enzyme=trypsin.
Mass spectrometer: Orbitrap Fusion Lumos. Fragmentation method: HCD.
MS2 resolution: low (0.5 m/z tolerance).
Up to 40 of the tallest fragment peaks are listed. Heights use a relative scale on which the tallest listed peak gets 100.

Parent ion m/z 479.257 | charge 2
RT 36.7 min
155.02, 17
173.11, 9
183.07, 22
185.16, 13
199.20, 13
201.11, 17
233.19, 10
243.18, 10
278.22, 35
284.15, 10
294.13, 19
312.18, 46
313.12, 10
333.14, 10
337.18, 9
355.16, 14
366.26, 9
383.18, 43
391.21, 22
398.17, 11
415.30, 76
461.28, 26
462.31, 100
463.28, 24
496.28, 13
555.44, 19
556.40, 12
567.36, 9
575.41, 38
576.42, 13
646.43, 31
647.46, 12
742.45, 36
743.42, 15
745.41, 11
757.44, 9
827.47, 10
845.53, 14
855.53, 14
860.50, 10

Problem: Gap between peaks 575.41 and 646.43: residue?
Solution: A difference of 71.02 is observed; it matches alanine (A), residue mass 71.04.

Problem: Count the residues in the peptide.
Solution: Residue count: 9.

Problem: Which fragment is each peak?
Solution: 278.22 -> y2 +MK | 391.21 -> y3 +L | 462.31 -> y4 +A | 575.41 -> y5 +I | 646.43 -> y6 +A | 183.07 -> b2 +(pyro)-QA | 312.18 -> b3 +E | 383.18 -> b4 +A | 496.28 -> b5 +I | 567.36 -> b6 +A | 757.44 -> y7-H2O | 294.13 -> b3-H2O | 366.26 -> b4-NH3 | 155.02 -> a2 | 284.15 -> a3 | 355.16 -> a4 | 463.28 -> y4 13C | 576.42 -> y5 13C | 647.46 -> y6 13C

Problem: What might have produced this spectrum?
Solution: {"(pyro)-QAEAIALMK": "99%"}

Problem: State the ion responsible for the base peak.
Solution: Identity of m/z 462.31: y4 - the last 4 residues (ALMK), charge 1+.

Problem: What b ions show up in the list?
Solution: b2, b3, b4, b5 and b6.

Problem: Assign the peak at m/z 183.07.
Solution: Peak m/z 183.07 -> b2: the first 2 residues (QA), charge 1+.

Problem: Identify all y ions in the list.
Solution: y2, y3, y4, y5 and y6.